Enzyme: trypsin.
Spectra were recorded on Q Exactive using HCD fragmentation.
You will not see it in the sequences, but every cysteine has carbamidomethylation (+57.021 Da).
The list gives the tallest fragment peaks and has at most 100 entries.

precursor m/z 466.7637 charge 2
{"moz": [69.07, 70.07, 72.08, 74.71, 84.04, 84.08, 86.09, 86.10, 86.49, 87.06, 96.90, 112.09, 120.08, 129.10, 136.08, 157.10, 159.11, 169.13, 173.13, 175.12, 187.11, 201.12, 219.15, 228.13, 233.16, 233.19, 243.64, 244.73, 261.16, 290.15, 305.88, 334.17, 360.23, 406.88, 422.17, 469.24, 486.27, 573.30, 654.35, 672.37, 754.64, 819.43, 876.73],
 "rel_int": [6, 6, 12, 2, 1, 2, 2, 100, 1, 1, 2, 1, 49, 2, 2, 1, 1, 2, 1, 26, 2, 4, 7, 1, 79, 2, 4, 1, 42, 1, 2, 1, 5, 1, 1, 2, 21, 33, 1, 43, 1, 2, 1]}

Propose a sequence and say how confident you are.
{"IFVSPVDR": "99%"}

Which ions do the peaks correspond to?
70.07 [P immonium]; 72.08 [V immonium]; 86.10 [L/I immonium]; 112.09 [R-NH3 immonium]; 120.08 [F immonium]; 159.11 [int VS-CO]; 175.12 [y1]; 187.11 [int VS]; 233.16 [a2]; 243.64 [y4^2+]; 261.16 [b2]; 290.15 [y2]; 334.17 [int FVS]; 360.23 [b3]; 469.24 [y4-NH3]; 486.27 [y4]; 573.30 [y5]; 654.35 [y6-H2O]; 672.37 [y6]; 819.43 [y7]